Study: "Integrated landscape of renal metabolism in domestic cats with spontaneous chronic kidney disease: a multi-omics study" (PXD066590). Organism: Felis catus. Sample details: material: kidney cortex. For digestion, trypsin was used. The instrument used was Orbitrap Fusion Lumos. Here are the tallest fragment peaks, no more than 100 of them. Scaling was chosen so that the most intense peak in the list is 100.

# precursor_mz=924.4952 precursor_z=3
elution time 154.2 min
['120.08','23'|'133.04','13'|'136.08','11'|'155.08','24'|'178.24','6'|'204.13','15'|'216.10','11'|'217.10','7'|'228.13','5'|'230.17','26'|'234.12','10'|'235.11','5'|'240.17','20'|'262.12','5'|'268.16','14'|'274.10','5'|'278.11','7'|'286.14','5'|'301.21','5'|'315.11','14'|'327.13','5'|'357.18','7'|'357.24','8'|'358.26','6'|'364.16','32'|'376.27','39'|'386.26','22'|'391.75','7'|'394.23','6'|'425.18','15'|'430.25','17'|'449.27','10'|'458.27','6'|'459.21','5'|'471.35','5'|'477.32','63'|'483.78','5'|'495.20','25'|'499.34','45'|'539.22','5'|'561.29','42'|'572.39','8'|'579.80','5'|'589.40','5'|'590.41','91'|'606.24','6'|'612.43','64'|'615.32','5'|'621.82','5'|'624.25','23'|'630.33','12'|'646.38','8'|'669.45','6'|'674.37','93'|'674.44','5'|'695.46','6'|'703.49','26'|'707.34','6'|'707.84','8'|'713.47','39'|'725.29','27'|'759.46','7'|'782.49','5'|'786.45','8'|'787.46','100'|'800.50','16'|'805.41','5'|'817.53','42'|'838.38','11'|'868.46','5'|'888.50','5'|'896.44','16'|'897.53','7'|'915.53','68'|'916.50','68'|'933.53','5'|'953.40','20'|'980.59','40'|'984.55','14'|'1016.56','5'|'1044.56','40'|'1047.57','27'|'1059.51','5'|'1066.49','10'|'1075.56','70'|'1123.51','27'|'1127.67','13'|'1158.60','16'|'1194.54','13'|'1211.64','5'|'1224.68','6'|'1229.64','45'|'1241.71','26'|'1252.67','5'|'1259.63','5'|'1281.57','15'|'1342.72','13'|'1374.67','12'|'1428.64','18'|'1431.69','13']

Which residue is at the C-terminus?
It is lysine (K).

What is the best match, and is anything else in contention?
(tmt)-AEMLIEQNTDGVNFYNILTK(tmt), almost certain

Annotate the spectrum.
imm F (120.08); imm Y (136.08); NT internal (216.10); NI internal (228.13); intact tag (230.17); NF-CO internal (234.12); NF internal (262.12); TDG internal (274.10); YN internal (278.11); b1 (301.21); y1-H2O (358.26); y1 (376.27); NFY internal (425.18); b2 (430.25); y2 (477.32); NFYN internal (539.22); b3 (561.29); y3-H2O (572.39); y3 (590.41); a4 (646.38); b4 (674.37); y4 (703.49); a5 (759.46); b5 (787.46); y5-NH3 (800.50); y5 (817.53); a6 (888.50); b6 (916.50); y6 (980.59); a7 (1016.56); b7 (1044.56); y7 (1127.67); b8 (1158.60); y8-NH3 (1224.68); y8 (1241.71); b10 (1374.67); b11 (1431.69)

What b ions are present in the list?
b1, b2, b3, b4, b5, b6, b7, b8, b10 and b11.

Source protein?
Carboxypeptidase (SCPEP1, A0ABI7ZWC6), residues 253 to 272.

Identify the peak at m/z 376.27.
Ion: y1. m/z: 376.27. Corresponds to the last residue (K), charge 1+.

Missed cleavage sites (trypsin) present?
The peptide contains none.